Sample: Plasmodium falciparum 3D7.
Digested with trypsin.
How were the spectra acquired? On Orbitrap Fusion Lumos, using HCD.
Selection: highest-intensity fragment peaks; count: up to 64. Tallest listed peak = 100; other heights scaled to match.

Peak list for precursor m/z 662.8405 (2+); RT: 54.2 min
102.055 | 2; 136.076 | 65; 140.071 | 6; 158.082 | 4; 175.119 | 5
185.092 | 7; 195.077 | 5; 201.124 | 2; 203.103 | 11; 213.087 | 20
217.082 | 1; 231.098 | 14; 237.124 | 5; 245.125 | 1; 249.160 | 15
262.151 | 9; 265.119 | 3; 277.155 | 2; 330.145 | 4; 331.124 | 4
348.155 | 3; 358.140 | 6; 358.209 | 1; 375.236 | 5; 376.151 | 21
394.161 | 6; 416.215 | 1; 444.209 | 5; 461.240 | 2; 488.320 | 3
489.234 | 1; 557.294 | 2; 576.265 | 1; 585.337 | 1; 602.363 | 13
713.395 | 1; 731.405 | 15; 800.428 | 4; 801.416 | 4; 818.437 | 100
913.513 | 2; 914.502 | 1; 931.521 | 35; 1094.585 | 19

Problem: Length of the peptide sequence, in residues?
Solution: Number of residues: 11.

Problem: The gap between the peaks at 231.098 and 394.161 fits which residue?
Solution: Observed difference: 163.063. Matching residue: tyrosine (Y). Residue mass: 163.063.

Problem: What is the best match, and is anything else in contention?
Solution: ETYISENLISR (secure)

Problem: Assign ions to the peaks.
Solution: a1 = 102.055, immonium Y = 136.076, y1 = 175.119, int. IS = 201.124, a2 = 203.103, b2-18 = 213.087, int. SE = 217.082, b2 = 231.098, int. TY-28 = 237.124, y2-17 = 245.125, int. YI-28 = 249.160, y2 = 262.151, int. TY = 265.119, int. YI = 277.155, int. SEN = 331.124, y3-17 = 358.209, y3 = 375.236, b3-18 = 376.151, b3 = 394.161, int. ISEN = 444.209, y4 = 488.320, b4-18 = 489.234, b5-18 = 576.265, y5-17 = 585.337, y5 = 602.363, y6-18 = 713.395, y6 = 731.405, y7-18 = 800.428, y7-17 = 801.416, y7 = 818.437, y8-18 = 913.513, y8-17 = 914.502, y8 = 931.521, y9 = 1094.585